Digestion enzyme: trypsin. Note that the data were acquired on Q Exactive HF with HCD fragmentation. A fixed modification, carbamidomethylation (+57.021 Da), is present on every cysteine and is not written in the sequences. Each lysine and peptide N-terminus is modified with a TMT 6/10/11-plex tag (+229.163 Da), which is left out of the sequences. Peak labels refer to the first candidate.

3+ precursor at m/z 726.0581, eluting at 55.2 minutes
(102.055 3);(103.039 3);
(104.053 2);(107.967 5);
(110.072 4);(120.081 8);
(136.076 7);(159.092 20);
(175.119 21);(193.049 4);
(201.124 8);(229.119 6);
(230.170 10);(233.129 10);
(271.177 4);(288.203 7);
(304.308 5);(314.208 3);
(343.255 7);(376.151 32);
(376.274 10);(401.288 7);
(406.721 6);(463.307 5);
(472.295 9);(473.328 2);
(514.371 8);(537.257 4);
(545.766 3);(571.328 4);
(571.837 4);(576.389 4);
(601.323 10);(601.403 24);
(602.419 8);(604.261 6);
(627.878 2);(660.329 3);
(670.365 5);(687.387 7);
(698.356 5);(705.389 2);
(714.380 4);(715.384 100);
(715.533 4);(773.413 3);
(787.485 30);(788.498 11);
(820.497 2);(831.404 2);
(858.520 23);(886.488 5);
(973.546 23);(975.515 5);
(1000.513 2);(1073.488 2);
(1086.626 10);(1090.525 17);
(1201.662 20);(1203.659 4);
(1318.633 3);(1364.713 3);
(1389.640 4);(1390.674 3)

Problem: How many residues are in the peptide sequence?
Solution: Residues: 16.

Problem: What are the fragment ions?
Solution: 102.055: E immonium | 136.076: Y immonium | 159.092: W immonium | 175.119: y1 | 201.124: int. SI | 229.119: int. DL | 230.170: intact tag | 271.177: y2-NH3 | 288.203: y2 | 314.208: int. SIL | 343.255: b1 | 376.151: int. PYD | 401.288: y3 | 472.295: b2 | 514.371: y4 | 601.323: y10++ | 601.403: y5 | 604.261: int. PYDLD | 687.387: a4 | 698.356: b4-NH3 | 715.384: b4 | 787.485: y6 | 858.520: y7 | 973.546: y8 | 975.515: b6 | 1073.488: b7-NH3 | 1086.626: y9 | 1090.525: b7 | 1201.662: y10 | 1318.633: b9 | 1364.713: y11

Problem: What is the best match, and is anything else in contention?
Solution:
1. LEENPYDLDAWSILIR	secure

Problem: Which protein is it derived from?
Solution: Cleavage stimulation factor subunit 3 (Cstf3, F1M4W7), residues 25 to 40; number of other genes with the same peptide: 1.

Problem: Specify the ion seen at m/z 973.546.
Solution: That's y8 at m/z 973.546, in other words the last 8 residues (DAWSILIR), charge 1+.